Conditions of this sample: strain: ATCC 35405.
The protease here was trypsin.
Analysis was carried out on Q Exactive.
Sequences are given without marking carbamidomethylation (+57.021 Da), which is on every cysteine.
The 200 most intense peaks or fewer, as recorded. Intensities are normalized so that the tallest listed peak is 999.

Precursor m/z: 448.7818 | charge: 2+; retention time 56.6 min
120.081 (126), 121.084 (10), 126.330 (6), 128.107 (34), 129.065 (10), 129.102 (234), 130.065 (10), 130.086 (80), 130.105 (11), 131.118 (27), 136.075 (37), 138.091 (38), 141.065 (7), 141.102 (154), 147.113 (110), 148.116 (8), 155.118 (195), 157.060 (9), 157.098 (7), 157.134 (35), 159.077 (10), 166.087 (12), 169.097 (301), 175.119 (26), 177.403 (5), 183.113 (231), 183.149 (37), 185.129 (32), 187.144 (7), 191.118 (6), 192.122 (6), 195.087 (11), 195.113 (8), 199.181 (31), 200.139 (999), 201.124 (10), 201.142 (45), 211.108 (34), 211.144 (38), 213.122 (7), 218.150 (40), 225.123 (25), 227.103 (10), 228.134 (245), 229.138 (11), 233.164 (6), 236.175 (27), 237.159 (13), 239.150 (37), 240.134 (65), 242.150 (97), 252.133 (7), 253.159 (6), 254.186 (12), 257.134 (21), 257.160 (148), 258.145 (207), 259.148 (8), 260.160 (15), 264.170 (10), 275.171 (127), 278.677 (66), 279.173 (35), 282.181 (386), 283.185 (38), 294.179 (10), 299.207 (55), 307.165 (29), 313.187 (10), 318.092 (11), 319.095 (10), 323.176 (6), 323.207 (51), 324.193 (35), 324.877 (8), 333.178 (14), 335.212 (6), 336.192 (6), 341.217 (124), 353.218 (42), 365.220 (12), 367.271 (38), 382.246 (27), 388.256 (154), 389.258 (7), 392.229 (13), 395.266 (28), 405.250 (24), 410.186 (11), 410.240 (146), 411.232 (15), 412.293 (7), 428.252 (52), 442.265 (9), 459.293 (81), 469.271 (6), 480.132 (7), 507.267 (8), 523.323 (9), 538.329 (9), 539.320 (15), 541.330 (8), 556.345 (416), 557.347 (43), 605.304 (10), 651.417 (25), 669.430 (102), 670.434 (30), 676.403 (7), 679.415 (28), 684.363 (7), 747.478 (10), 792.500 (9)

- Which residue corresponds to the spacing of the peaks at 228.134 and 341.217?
  It works out to 113.083, which fits leucine or isoleucine (L/I) (residue mass 113.084).

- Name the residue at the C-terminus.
  The residue is lysine (K).

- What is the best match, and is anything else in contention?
  NLLPALQK (prob. 0.99)

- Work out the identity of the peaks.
    129.102 y(1)-H2O
  130.086 y(1)-NH3
  130.105 y(1)-H2O isotope
  141.102 internal PA-CO
  147.113 y(1)
  148.116 y(1) isotope
  157.134 internal AL-CO
  169.097 internal PA
  183.149 internal LP-CO
  185.129 internal AL
  200.139 a(2)
  201.142 a(2) isotope
  211.108 b(2)-NH3
  211.144 internal LP
  228.134 b(2)
  229.138 b(2) isotope
  242.150 internal LQ
  257.160 y(2)-H2O
  258.145 y(2)-NH3
  259.148 y(2)-NH3 isotope
  275.171 y(2)
  278.677 y(5)++
  282.181 internal LPA
  283.185 internal LPA isotope
  313.187 internal ALQ
  323.207 b(3)-H2O
  324.193 b(3)-NH3
  341.217 b(3)
  388.256 y(3)
  389.258 y(3) isotope
  395.266 internal LLPA
  410.240 internal PALQ
  442.265 y(4)-NH3
  459.293 y(4)
  539.320 y(5)-NH3
  556.345 y(5)
  557.347 y(5) isotope
  669.430 y(6)
  670.434 y(6) isotope